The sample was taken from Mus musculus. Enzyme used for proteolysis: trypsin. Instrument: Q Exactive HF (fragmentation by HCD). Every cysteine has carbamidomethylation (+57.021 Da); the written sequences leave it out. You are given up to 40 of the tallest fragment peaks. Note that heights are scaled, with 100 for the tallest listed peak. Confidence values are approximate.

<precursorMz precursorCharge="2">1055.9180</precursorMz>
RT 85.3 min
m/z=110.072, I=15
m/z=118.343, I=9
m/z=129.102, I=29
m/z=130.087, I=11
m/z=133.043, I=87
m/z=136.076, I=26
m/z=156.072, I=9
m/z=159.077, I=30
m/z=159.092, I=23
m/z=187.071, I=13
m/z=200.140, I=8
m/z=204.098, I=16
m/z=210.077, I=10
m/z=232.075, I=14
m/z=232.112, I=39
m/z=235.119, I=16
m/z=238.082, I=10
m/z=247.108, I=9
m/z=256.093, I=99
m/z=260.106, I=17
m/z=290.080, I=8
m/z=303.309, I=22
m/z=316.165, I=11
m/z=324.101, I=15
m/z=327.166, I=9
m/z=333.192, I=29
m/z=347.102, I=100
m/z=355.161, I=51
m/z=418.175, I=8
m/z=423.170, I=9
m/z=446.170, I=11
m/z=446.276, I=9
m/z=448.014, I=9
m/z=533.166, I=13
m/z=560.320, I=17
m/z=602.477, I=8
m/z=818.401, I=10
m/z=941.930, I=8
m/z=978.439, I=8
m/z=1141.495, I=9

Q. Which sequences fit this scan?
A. DACVYNSCYCEENIWK (confident, 99%)

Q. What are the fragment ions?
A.
129.102  y1-H2O
130.087  y1-NH3
133.043  imm(C(cam))
136.076  imm(Y)
159.077  a2
159.092  imm(W)
187.071  b2
316.165  y2-NH3
333.192  y2
347.102  b3
418.175  a4
423.170  CVY internal
446.170  b4
446.276  y3
533.166  CEEN internal
560.320  y4
818.401  y6
978.439  y7
1141.495  y8

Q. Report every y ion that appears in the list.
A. y2, y3, y4, y6, y7 and y8.

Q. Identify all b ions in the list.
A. b2, b3 and b4.

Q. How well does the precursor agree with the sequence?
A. We calculate m/z 1055.9188, so the error is -0.8 ppm.

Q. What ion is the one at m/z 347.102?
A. m/z 347.102 is labelled b3, which refers to the first 3 residues (DAC), charge 1+.